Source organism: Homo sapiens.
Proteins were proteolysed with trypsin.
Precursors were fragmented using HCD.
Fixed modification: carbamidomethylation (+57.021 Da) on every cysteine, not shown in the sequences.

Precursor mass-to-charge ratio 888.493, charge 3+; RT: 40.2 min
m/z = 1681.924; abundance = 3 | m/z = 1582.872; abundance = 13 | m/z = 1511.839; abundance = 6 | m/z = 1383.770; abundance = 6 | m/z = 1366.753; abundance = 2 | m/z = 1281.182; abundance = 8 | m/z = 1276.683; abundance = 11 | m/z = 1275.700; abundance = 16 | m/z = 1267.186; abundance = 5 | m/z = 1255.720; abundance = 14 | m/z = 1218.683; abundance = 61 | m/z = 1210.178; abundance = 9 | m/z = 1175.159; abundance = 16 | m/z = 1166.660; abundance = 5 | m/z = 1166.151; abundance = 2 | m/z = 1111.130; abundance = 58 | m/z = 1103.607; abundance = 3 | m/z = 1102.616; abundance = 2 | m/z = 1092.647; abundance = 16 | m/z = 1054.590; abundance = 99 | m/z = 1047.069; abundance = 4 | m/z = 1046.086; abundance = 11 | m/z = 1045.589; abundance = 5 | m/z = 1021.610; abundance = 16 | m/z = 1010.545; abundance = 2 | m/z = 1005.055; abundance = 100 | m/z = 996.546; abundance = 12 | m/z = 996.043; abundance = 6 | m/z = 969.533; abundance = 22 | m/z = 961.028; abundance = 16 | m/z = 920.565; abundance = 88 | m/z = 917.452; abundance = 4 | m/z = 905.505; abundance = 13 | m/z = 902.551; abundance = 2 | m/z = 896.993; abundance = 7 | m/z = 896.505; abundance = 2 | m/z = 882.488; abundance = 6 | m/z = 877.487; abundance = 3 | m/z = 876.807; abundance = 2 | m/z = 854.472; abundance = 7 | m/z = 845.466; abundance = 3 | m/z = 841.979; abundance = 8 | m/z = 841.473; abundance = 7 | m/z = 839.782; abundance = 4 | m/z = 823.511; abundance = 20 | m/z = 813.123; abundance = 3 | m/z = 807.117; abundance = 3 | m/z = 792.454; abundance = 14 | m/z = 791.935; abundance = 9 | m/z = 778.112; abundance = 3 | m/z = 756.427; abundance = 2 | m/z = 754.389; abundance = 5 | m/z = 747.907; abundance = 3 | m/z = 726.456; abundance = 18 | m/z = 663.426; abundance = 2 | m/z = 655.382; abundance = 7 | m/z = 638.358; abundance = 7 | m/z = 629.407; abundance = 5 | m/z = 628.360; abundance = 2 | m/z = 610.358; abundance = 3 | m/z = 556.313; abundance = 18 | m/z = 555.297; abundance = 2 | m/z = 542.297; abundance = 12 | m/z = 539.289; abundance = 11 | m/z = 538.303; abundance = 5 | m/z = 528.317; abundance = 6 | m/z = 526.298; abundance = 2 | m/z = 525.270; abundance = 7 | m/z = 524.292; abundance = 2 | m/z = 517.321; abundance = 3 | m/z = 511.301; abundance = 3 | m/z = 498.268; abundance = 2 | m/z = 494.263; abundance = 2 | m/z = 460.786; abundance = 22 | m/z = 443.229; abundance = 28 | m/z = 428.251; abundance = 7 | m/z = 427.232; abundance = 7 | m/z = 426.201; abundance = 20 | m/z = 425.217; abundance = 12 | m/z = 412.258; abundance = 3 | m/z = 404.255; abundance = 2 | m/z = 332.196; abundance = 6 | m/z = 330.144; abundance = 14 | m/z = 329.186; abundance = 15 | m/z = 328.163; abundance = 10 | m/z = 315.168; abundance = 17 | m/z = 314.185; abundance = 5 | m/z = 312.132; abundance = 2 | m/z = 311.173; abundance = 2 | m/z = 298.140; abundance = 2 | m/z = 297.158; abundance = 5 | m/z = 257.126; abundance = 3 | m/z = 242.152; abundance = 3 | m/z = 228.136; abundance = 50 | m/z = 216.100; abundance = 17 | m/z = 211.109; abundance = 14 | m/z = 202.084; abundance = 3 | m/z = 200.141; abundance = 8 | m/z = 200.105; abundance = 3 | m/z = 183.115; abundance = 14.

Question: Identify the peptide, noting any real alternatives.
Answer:
  INSQLVAQQVAQQYATPPPPKKEK (very high)

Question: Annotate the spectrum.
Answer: internal AQ = 200.105, a2 = 200.141, internal NS = 202.084, b2-NH3 = 211.109, internal SQ = 216.100, b2 = 228.136, internal QL = 242.152, internal QQ = 257.126, b3-H2O = 297.158, b3-NH3 = 298.140, internal SQL-H2O = 311.173, internal NSQ-H2O = 312.132, b3 = 315.168, internal AQQ = 328.163, internal SQL = 329.186, internal NSQ = 330.144, y3 = 404.255, y7++ = 412.258, b4-H2O = 425.217, b4-NH3 = 426.201, internal VAQQ = 427.232, internal SQLV = 428.251, b4 = 443.229, y8++ = 460.786, internal PPPPK = 517.321, a5 = 528.317, b5-H2O = 538.303, b5-NH3 = 539.289, b5 = 556.313, y11++ = 628.360, y5 = 629.407, b6-NH3 = 638.358, b6 = 655.382, y6 = 726.456, y13-NH3++ = 747.907, y13++ = 756.427, y14++ = 791.935, y7 = 823.511, y15++ = 841.473, y15++ 13C = 841.979, b8 = 854.472, prec-H2O+++ = 882.488, y16-H2O++ = 896.505, y16-NH3++ = 896.993, y8-H2O = 902.551, y16++ = 905.505, y8 = 920.565, y17-NH3++ = 961.028, y17++ = 969.533, y18-H2O++ = 996.043, y18-NH3++ = 996.546, y18++ = 1005.055, y9 = 1021.610, y19-H2O++ = 1045.589, y19-NH3++ = 1046.086, y19++ = 1054.590, y10 = 1092.647, y20-NH3++ = 1102.616, y20++ = 1111.130, y21-H2O++ = 1166.151, y21-NH3++ = 1166.660, y21++ = 1175.159, y22-NH3++ = 1210.178, y22++ = 1218.683, y11 = 1255.720, y23-NH3++ = 1267.186, y23++ = 1275.700, y12-NH3 = 1366.753, y12 = 1383.770, y13 = 1511.839, y14 = 1582.872, y15 = 1681.924